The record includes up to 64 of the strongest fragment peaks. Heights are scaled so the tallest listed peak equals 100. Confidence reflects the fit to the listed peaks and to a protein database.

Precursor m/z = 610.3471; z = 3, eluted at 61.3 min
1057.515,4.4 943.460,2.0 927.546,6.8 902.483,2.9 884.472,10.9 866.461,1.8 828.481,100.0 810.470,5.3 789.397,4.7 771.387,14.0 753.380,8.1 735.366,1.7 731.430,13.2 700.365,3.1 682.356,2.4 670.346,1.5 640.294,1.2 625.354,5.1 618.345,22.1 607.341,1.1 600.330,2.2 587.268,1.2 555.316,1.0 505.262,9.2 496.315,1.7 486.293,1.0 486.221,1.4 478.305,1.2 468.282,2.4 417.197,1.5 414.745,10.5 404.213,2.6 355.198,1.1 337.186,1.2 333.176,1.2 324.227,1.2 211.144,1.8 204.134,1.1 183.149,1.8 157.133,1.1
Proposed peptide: ALTSISSELVPLLTAEGK, high, 99%
Molecular formula: C81H141N19O28
Error: +0.1 ppm
Intensity explained: 87%
Cleavages seen: 10 of 17
Protein match: Secreted 5'-nucleotidase (CMN_01095, A0AAI8ZHI1)
Measured neutral mass: 1828.019 Da
Annotation:
y2: 204.134
y3: 333.176
y4: 404.213
y5: 505.262
y6: 618.345
y7: 731.430
y8: 828.481
y8 2+: 414.745
y9: 927.546
b5: 486.293
b8: 789.397
b9: 902.483
y6-H2O: 600.330
y8-H2O: 810.470
b4-H2O: 355.198
b5-H2O: 468.282
b6-H2O: 555.316
b8-H2O: 771.387
b9-H2O: 884.472
a2: 157.133
internal-PL-CO: 183.149
internal-PL: 211.144
internal-PLL: 324.227
internal-ISSE: 417.197
internal-PLLTA: 496.315
internal-PLLTAE: 625.354

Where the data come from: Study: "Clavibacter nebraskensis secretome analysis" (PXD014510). The specimen is from Clavibacter nebraskensis NCPPB 2581. Conditions of this sample: material: bacterial secretome; strain: DOAB232 (weakly aggressive); medium: tomato xylem sap (non-host). Peptides were generated by digestion with trypsin. What were the spectra measured on? Q Exactive.